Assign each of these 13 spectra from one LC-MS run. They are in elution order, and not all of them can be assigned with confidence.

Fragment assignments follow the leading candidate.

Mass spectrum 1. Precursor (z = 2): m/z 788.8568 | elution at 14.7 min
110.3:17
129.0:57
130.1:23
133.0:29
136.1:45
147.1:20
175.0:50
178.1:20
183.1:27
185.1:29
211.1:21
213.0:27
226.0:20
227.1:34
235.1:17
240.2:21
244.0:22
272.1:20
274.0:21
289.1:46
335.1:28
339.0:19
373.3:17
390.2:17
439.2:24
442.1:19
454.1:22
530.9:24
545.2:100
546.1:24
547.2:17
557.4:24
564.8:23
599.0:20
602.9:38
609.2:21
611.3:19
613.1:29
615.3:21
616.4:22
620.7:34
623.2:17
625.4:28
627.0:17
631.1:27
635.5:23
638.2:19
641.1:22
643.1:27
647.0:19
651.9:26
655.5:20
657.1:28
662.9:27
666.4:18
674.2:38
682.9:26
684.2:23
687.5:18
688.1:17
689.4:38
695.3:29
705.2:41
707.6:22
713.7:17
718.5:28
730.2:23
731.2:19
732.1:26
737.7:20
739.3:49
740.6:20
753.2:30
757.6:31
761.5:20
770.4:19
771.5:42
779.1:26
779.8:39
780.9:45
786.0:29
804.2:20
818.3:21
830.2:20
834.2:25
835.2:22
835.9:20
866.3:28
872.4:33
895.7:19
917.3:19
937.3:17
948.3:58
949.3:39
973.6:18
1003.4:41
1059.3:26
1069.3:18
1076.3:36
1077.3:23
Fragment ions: 175.0 -> y(1); 185.1 -> a(2); 213.0 -> b(2); 335.1 -> y(2); 545.2 -> y(4); 546.1 -> y(4) 13C; 602.9 -> y(9)^2+; 611.3 -> b(5)-H2O; 682.9 -> y(10)^2+; 705.2 -> y(5); 739.3 -> y(11)^2+; 779.8 -> precursor-H2O^2+; 834.2 -> y(6); 872.4 -> b(7); 948.3 -> y(7); 949.3 -> y(7) 13C; 1059.3 -> y(8)-NH3; 1076.3 -> y(8); 1077.3 -> y(8) 13C
Candidates: {"VLC(+57.02)QQNEC(+57.02)PIC(+57.02)R": "near certain"}
Modifications: carbamidomethylation on C3, carbamidomethylation on C8 and carbamidomethylation on C11; Precursor error: +2.2 ppm

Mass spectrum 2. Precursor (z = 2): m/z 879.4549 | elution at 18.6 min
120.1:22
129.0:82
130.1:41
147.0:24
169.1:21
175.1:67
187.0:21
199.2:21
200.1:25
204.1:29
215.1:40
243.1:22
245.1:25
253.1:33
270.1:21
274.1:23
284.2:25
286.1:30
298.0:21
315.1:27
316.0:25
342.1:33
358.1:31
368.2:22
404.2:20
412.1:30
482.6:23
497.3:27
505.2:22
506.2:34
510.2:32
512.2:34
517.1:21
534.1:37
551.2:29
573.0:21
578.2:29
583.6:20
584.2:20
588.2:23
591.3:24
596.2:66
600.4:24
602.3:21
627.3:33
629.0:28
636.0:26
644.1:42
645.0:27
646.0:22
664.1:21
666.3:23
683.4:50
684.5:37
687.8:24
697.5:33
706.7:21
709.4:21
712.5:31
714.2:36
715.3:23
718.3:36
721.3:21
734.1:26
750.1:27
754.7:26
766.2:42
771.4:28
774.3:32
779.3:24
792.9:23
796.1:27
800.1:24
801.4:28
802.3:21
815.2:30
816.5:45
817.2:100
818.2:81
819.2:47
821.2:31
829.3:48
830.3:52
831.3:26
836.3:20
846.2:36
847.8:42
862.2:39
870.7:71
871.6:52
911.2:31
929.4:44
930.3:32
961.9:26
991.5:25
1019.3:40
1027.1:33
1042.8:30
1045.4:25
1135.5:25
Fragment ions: 175.1 -> y(1); 253.1 -> b(2)-NH3; 270.1 -> b(2); 512.2 -> b(4); 714.2 -> b(6); 801.4 -> a(7); 829.3 -> b(7); 870.7 -> precursor-H2O^2+; 929.4 -> y(9); 930.3 -> y(9) 13C
Candidates: {"IRLESDDEGVPSTAIR": "very likely"}
Modifications: none; Precursor error: -0.2 ppm

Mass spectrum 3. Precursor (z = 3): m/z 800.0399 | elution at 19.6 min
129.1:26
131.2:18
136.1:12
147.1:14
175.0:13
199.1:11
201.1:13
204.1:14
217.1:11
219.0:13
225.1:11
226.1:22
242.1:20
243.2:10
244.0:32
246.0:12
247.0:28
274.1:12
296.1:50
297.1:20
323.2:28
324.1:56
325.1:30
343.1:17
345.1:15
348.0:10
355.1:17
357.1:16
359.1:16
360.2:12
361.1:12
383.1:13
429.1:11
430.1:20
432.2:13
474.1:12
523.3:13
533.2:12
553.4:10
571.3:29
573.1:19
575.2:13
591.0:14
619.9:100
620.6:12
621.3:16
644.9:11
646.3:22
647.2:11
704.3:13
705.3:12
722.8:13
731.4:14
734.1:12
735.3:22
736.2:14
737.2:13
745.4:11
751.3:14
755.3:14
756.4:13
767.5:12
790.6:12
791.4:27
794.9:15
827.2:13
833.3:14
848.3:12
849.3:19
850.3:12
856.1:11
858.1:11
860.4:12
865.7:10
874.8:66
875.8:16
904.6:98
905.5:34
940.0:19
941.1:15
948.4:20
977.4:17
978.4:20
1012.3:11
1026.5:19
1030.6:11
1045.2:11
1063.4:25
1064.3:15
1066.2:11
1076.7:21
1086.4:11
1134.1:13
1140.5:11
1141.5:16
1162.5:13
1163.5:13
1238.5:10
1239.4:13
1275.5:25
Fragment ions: 129.1 -> y(1)-H2O; 147.1 -> y(1); 204.1 -> y(2); 219.0 -> a(2); 247.0 -> b(2); 296.1 -> b(6)^2+; 348.0 -> b(3); 575.2 -> y(5); 704.3 -> y(6); 833.3 -> y(7); 856.1 -> y(15)^2+; 904.6 -> y(16)^2+; 940.0 -> y(17)^2+; 948.4 -> y(8); 1063.4 -> y(9); 1064.3 -> y(9) 13C; 1076.7 -> y(20)^2+; 1134.1 -> y(21)^2+; 1162.5 -> y(10); 1275.5 -> y(11)
Candidates: {"MDTGDAPPKPLIVDDEEQQDGK": "near certain"}
Modifications: none; Precursor error: -1.1 ppm

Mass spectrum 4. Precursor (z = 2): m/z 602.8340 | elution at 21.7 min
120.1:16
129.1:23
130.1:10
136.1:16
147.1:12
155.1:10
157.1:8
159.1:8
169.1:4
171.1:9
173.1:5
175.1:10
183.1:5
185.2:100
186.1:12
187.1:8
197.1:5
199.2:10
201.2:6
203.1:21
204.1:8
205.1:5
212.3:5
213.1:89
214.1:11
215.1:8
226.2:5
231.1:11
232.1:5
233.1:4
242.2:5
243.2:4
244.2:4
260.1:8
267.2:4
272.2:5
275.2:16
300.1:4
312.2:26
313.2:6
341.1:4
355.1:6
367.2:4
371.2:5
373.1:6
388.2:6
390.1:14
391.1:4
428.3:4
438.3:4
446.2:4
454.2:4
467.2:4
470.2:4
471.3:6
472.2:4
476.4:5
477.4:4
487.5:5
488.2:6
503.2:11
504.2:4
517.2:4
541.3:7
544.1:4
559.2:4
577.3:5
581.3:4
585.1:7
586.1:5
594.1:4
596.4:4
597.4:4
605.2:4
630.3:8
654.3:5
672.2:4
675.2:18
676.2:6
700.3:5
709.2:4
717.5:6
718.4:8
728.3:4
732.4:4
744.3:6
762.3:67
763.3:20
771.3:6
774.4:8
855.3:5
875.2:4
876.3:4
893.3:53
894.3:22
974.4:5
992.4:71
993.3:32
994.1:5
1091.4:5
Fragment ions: 129.1 -> y(1)-H2O; 147.1 -> y(1); 185.2 -> a(2); 213.1 -> b(2); 275.2 -> y(3); 312.2 -> b(3); 390.1 -> y(4); 391.1 -> y(4) 13C; 503.2 -> y(5); 504.2 -> y(5) 13C; 675.2 -> y(7); 676.2 -> y(7) 13C; 744.3 -> y(8)-H2O; 762.3 -> y(8); 763.3 -> y(8) 13C; 876.3 -> y(9)-NH3; 893.3 -> y(9); 894.3 -> y(9) 13C; 992.4 -> y(10); 993.3 -> y(10) 13C; 1091.4 -> y(11)
Candidates: {"LVVMSATLDAGK": "likely", "VIVMSATLDAGK": "long shot"}

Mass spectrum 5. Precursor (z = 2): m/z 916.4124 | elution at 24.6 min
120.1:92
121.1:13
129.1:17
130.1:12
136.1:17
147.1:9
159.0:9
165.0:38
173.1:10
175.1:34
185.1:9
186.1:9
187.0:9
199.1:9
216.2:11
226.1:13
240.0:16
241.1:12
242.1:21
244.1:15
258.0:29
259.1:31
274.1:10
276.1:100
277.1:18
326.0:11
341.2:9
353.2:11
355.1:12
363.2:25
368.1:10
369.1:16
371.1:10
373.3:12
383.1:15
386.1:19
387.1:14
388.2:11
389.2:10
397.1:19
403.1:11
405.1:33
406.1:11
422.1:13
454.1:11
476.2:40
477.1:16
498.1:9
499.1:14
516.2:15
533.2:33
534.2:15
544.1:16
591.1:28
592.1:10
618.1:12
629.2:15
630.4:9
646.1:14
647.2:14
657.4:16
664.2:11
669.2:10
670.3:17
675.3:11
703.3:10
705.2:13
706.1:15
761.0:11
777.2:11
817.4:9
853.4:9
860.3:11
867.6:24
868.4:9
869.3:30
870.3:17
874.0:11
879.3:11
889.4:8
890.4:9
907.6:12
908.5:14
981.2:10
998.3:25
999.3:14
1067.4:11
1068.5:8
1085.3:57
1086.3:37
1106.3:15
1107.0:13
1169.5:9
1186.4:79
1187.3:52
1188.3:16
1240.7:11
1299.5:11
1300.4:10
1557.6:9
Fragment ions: 136.1 -> imm Y; 175.1 -> y(1); 258.0 -> b(2)-H2O; 259.1 -> b(2)-NH3; 276.1 -> b(2); 363.2 -> y(3); 405.1 -> b(3); 406.1 -> b(3) 13C; 476.2 -> y(4); 477.1 -> y(4) 13C; 516.2 -> b(4)-NH3; 533.2 -> b(4); 534.2 -> b(4) 13C; 591.1 -> y(5); 592.1 -> y(5) 13C; 629.2 -> b(5)-NH3; 646.1 -> b(5); 706.1 -> y(6); 869.3 -> y(7); 870.3 -> y(7) 13C; 907.6 -> precursor-H2O^2+; 998.3 -> y(8); 999.3 -> y(8) 13C; 1085.3 -> y(9); 1086.3 -> y(9) 13C; 1186.4 -> y(10); 1187.3 -> y(10) 13C; 1299.5 -> y(11); 1300.4 -> y(11) 13C
Candidates: {"FQEQITSEYDDLGMR": "near certain"}
Modifications: none; Precursor error: +0.4 ppm

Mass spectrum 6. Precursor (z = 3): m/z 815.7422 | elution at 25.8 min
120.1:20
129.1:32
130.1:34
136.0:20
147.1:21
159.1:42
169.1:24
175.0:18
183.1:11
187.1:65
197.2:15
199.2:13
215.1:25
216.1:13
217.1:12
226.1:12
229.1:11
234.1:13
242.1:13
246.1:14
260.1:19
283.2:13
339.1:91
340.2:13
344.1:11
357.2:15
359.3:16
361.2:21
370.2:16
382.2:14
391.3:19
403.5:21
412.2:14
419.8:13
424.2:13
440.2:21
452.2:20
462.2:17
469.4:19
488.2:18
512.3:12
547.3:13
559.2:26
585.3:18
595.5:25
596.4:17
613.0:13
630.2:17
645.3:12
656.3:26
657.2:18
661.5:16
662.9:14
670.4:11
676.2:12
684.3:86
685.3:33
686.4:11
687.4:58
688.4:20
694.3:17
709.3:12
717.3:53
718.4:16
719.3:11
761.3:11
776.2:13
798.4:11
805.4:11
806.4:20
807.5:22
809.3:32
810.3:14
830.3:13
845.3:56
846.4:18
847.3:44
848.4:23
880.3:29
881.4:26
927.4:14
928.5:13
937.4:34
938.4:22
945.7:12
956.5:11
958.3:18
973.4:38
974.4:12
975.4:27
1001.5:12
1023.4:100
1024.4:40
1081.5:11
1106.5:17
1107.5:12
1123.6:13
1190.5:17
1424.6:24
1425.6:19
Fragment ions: 129.1 -> y(1)-H2O; 130.1 -> b(2)^2+ or y(1)-NH3; 147.1 -> y(1); 159.1 -> imm W; 242.1 -> y(2)-H2O; 260.1 -> y(2); 339.1 -> b(3)-H2O; 344.1 -> y(3)-NH3 or y(6)^2+; 357.2 -> b(3); 361.2 -> y(3); 391.3 -> b(7)^2+; 424.2 -> y(7)^2+; 462.2 -> y(4); 469.4 -> b(9)^2+; 488.2 -> y(8)^2+; 585.3 -> b(5); 656.3 -> a(6); 670.4 -> b(12)^2+; 684.3 -> b(6); 685.3 -> b(6) 13C; 687.4 -> y(6); 688.4 -> y(6) 13C; 830.3 -> y(7)-NH3; 847.3 -> y(7); 848.4 -> y(7) 13C; 880.3 -> b(8) or b(15)^2+; 937.4 -> b(9); 938.4 -> b(9) 13C; 958.3 -> y(8)-NH3; 975.4 -> y(8); 1106.5 -> y(9); 1107.5 -> y(9) 13C; 1123.6 -> b(10)
Candidates: {"TRVPMVPVGWSEMQC(+57.02)PQTTIK": "near certain"}
Modifications: carbamidomethylation on C15; Precursor error: +1.4 ppm

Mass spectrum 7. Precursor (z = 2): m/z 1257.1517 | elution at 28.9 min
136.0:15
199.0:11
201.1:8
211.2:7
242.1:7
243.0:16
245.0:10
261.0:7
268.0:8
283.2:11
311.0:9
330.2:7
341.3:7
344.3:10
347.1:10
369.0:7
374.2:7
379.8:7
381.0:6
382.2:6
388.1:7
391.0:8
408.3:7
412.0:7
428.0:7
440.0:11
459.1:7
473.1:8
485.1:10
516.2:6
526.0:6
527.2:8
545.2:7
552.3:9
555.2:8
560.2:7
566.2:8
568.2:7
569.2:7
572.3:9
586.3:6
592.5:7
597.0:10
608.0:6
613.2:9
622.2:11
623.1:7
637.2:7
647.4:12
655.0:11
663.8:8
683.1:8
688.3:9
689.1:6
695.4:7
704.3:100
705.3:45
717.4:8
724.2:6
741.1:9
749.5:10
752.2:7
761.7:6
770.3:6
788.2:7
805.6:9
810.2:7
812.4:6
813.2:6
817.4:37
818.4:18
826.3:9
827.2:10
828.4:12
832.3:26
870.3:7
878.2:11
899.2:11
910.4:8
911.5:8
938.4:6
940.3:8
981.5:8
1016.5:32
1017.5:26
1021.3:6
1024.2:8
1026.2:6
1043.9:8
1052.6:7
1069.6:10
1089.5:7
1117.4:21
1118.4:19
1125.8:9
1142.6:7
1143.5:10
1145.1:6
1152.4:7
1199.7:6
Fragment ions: 243.0 -> b(2); 347.1 -> y(3); 485.1 -> b(4); 572.3 -> b(5); 622.2 -> y(6); 683.1 -> b(6)-NH3; 810.2 -> b(7)-H2O; 828.4 -> b(7); 832.3 -> y(8); 899.2 -> b(8); 938.4 -> b(9)-H2O; 1016.5 -> y(10); 1017.5 -> y(10) 13C; 1069.6 -> b(10); 1117.4 -> y(11); 1118.4 -> y(11) 13C
Candidates: {"LELESQQAGIVDITPSPLSSTAEK": "very likely"}
Modifications: none; Precursor error: -0.8 ppm

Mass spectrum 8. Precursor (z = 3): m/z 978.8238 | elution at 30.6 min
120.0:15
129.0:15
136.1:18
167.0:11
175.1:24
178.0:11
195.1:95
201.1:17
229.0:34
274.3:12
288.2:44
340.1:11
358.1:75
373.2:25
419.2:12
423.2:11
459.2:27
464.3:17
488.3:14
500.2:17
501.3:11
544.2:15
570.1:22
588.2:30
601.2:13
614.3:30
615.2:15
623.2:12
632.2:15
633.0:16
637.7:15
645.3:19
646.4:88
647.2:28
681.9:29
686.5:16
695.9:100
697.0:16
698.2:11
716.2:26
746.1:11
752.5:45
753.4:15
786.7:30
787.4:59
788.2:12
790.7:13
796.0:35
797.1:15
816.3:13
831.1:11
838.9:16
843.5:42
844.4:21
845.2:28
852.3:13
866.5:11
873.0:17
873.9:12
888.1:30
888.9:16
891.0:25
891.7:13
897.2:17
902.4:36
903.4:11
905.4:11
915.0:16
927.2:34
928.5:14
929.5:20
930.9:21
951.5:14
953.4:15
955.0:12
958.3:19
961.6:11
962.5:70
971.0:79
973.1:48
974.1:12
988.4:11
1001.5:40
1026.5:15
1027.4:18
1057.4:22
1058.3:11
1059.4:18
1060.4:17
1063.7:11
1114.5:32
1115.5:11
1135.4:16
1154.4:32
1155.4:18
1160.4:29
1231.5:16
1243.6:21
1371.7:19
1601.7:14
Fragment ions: 129.0 -> a(1); 175.1 -> y(1); 229.0 -> b(4)^2+; 288.2 -> y(2); 464.3 -> b(8)^2+; 500.2 -> y(4); 614.3 -> y(5); 615.2 -> y(5) 13C; 646.4 -> b(11)^2+; 695.9 -> b(12)^2+; 716.2 -> y(13)^2+; 752.5 -> b(13)^2+; 796.0 -> b(14)^2+; 816.3 -> y(7); 843.5 -> b(15)-H2O^2+; 852.3 -> b(15)^2+; 888.1 -> b(16)^2+; 891.0 -> y(16)^2+; 927.2 -> b(8); 929.5 -> b(17)-H2O^2+; 955.0 -> y(17)^2+; 973.1 -> precursor-H2O^3+; 1026.5 -> b(9); 1059.4 -> y(9); 1154.4 -> b(10); 1155.4 -> b(10) 13C; 1160.4 -> y(10); 1231.5 -> y(11); 1371.7 -> b(25)-H2O^2+
Candidates: {"RPSDTQELVQHVLSLATQDSDNPDLR": "near certain"}
Modifications: none; Precursor error: +0.6 ppm

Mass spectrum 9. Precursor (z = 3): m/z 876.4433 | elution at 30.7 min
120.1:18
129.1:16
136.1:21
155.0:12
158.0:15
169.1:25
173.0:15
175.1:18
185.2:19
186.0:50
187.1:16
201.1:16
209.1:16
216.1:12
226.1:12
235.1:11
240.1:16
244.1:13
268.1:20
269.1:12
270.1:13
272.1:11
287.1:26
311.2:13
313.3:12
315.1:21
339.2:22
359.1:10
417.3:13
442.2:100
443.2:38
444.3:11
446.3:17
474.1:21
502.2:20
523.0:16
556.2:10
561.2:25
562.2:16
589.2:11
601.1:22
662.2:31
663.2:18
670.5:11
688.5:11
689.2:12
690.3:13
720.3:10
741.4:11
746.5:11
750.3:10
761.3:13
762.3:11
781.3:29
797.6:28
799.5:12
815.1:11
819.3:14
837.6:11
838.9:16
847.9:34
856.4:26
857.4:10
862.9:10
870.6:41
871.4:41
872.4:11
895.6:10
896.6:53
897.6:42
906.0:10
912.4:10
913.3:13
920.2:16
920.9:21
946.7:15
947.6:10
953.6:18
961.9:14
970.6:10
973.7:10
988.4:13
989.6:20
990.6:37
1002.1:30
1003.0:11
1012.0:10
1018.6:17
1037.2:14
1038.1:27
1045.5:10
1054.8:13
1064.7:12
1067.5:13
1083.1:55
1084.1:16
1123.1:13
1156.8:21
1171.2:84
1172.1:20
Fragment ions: 120.1 -> imm F; 136.1 -> imm Y; 158.0 -> a(2) or y(1)-NH3; 169.1 -> b(2)-NH3; 175.1 -> y(1); 186.0 -> b(2); 270.1 -> b(3)-NH3; 287.1 -> b(3); 446.3 -> y(4); 561.2 -> y(5); 688.5 -> y(12)^2+; 689.2 -> y(6); 797.6 -> y(14)^2+; 913.3 -> b(17)^2+; 1002.1 -> y(17)^2+; 1171.2 -> y(21)^2+
Candidates: {"NATPGLAYVFAFQDDQSLKDVTAR": "near certain"}
Modifications: none; Precursor error: +2.0 ppm

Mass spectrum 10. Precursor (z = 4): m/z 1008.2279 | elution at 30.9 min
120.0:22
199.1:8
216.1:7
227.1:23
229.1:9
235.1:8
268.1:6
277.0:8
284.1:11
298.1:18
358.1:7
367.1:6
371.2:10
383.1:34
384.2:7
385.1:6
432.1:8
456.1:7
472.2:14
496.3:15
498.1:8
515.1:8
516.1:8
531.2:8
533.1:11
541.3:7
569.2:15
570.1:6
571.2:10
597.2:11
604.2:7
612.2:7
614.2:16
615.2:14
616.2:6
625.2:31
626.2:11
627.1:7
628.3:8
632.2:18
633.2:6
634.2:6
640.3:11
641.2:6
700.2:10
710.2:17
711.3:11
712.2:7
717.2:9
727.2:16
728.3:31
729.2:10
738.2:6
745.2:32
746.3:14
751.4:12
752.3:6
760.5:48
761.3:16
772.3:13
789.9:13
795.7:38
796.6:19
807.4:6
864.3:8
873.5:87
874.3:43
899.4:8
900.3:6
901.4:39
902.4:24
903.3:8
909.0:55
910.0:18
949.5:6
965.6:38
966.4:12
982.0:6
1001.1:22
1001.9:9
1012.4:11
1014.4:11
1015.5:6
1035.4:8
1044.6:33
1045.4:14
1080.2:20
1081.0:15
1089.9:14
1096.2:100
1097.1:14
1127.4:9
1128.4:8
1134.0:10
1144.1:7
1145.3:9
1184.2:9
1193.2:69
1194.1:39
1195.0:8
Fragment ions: 120.0 -> imm F; 199.1 -> b(2)-NH3; 216.1 -> b(2); 284.1 -> y(2); 371.2 -> y(3); 472.2 -> y(4); 515.1 -> b(5)-H2O; 533.1 -> b(5); 571.2 -> y(5); 604.2 -> a(6); 614.2 -> b(6)-H2O; 632.2 -> b(6); 633.2 -> b(6) 13C; 728.3 -> b(7)-NH3; 729.2 -> b(7)-NH3 13C; 745.2 -> b(7); 746.3 -> b(7) 13C; 760.5 -> y(13)^2+; 795.7 -> y(22)^3+; 873.5 -> y(15)^2+; 899.4 -> b(9); 909.0 -> y(16)^2+; 965.6 -> y(17)^2+; 1001.1 -> y(18)^2+; 1012.4 -> b(10); 1044.6 -> y(19)^2+; 1080.2 -> y(20)^2+; 1096.2 -> y(30)^3+; 1127.4 -> b(11); 1128.4 -> b(11) 13C; 1193.2 -> y(22)^2+
Candidates: {"TNSDDVLPGIDLEFEPEASALAPEPHSYETAYVTSHK": "near certain"}
Modifications: none; Precursor error: +0.5 ppm

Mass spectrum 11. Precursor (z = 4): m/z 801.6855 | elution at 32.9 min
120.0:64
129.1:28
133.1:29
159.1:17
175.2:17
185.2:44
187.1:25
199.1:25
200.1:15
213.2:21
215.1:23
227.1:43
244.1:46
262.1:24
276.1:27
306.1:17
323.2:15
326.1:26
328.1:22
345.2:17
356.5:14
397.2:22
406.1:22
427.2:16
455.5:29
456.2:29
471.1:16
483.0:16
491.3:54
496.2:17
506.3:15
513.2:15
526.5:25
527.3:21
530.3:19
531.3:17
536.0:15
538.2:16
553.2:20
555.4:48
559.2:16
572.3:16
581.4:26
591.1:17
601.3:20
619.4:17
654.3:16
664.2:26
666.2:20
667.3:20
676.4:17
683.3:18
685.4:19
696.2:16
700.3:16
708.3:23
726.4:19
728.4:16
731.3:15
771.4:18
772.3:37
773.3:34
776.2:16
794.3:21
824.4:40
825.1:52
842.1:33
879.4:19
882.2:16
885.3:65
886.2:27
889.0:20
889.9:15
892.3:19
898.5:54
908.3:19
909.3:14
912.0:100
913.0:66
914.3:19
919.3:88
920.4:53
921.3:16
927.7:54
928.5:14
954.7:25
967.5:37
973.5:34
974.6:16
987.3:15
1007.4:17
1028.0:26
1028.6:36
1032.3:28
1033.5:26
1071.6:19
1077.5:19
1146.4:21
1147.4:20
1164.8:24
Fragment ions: 129.1 -> y(1)-H2O or b(2)^2+; 513.2 -> b(4); 530.3 -> y(6); 601.3 -> y(7); 700.3 -> y(8); 728.4 -> y(17)^2+; 771.4 -> y(9); 824.4 -> b(17)^2+ or y(10)-H2O; 927.7 -> y(21)^2+; 1146.4 -> b(24)^2+
Candidates: {"QQQQQAVVAAGAGLPLSTNSAAAQAAAVAAAAVAK": "very likely"}
Modifications: none; Precursor error: +2.2 ppm

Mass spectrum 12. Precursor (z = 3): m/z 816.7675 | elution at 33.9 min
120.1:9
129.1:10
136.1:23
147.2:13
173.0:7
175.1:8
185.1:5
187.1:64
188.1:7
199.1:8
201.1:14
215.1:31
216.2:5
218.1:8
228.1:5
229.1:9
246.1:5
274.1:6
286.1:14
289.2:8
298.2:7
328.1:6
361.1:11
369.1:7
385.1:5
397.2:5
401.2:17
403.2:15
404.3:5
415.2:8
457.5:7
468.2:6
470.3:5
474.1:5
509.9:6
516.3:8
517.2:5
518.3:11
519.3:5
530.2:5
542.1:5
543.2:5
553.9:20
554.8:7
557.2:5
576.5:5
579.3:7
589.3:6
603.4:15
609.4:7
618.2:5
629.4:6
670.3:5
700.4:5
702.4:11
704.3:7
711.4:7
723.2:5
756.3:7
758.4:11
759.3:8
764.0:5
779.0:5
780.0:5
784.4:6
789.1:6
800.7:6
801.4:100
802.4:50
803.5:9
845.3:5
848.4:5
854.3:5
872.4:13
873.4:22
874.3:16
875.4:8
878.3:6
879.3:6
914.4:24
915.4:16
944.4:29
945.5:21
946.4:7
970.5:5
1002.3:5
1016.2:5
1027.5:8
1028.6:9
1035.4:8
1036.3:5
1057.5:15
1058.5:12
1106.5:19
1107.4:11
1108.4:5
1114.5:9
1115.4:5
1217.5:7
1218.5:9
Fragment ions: 136.1 -> imm Y; 173.0 -> a(2); 175.1 -> y(1); 201.1 -> b(2); 274.1 -> a(3); 286.1 -> y(2)-H2O; 401.2 -> y(7)^2+; 518.3 -> b(9)^2+; 553.9 -> b(10)^2+; 603.4 -> b(11)^2+; 702.4 -> b(13)-H2O^2+; 704.3 -> y(6); 711.4 -> b(13)^2+; 756.3 -> b(7)-NH3; 801.4 -> y(7); 802.4 -> y(7) 13C; 872.4 -> b(8); 873.4 -> b(16)^2+; 914.4 -> y(8); 915.4 -> y(8) 13C; 1027.5 -> y(9); 1035.4 -> b(9); 1036.3 -> b(9) 13C; 1106.5 -> b(10); 1107.4 -> b(10) 13C; 1114.5 -> y(10); 1115.4 -> y(10) 13C
Candidates: {"EATKVDEVYAVESLIPSSLLER": "near certain"}
Modifications: none; Precursor error: +0.5 ppm

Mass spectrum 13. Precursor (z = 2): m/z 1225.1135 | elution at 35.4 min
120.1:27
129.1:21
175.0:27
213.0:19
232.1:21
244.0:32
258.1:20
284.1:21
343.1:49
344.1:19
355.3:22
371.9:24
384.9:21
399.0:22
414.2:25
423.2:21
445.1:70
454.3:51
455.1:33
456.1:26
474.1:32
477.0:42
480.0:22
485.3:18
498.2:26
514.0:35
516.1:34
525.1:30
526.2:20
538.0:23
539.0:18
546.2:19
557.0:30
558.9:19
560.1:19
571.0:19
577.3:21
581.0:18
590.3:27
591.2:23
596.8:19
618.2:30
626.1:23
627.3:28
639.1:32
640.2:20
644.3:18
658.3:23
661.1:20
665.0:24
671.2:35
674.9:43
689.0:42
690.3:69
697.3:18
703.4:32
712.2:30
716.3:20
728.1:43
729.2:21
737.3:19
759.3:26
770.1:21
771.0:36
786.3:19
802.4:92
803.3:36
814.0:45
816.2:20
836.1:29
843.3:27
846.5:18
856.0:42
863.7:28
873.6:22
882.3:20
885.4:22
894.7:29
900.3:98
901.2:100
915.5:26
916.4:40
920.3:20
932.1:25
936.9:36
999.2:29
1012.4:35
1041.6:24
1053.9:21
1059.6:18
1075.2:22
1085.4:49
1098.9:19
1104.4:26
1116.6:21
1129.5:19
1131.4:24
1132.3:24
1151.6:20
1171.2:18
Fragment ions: 120.1 -> imm F; 213.0 -> b(2); 445.1 -> y(4); 516.1 -> y(5); 590.3 -> a(5); 618.2 -> b(5); 671.2 -> b(6)-H2O; 689.0 -> b(6); 716.3 -> y(7); 802.4 -> b(7); 900.3 -> y(9); 915.5 -> b(8); 916.4 -> y(18)^2+; 1104.4 -> y(11)
Candidates: {"VILEYALITEAEGFPSEAATTSH": "near certain"}
Modifications: none; Precursor error: +2.6 ppm

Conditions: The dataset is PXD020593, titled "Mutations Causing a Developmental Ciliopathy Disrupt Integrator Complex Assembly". The study covers Drosophila melanogaster and Homo sapiens. Nuclear extracts, anti-FLAG agarose immunoprecipitation, S-Trap digestion with trypsin; nanoLC-MS/MS on C18 PepMap column, Orbitrap Fusion, positive mode top-speed DDA with ion-trap CID MS/MS, label free. The sample: strain: S2. Protease used: trypsin. These spectra were measured on Orbitrap Fusion. Fragment tolerance: 0.5 m/z.